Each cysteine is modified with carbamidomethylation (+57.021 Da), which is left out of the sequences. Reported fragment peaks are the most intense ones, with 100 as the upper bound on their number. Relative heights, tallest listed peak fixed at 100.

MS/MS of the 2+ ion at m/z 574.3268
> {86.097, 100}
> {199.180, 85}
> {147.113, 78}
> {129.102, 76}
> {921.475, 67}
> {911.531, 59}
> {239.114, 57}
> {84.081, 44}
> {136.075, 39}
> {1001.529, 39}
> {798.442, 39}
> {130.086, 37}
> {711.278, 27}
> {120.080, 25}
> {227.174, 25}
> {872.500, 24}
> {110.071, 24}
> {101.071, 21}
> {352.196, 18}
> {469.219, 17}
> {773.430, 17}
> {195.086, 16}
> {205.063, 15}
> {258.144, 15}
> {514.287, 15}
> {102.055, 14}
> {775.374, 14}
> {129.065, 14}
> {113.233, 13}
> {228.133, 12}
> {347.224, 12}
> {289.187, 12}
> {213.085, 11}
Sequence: LIFGRGEVEK (prob. 0.90)
Modifications: none; Molecular formula: C52H86N14O15; Precursor error: -0.6 ppm; Share of listed intensity explained: 60%; Backbone bonds with an ion: 4 of 9; Organism: Bacillus atrophaeus; Measured neutral mass: 1146.639 Da
Peak annotations: 147.113: y1, 921.475: y8, 227.174: b2, 773.430: b7, 872.500: b8, 1001.529: b9, 129.102: y1-H2O, 130.086: y1-NH3, 258.144: y2-H2O, 199.180: a2, 84.081: imm K-NH3, 86.097: imm L/I, 102.055: imm E, 120.080: imm F

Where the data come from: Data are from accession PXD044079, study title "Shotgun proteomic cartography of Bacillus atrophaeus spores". Source organism: Bacillus atrophaeus ATCC 9372. Sample conditions: strain: ATCC 9372; material: spores; extract: SDS-PAGE single band, trypsin digest. The digesting enzyme was trypsin. For these measurements the instrument was Q Exactive HF.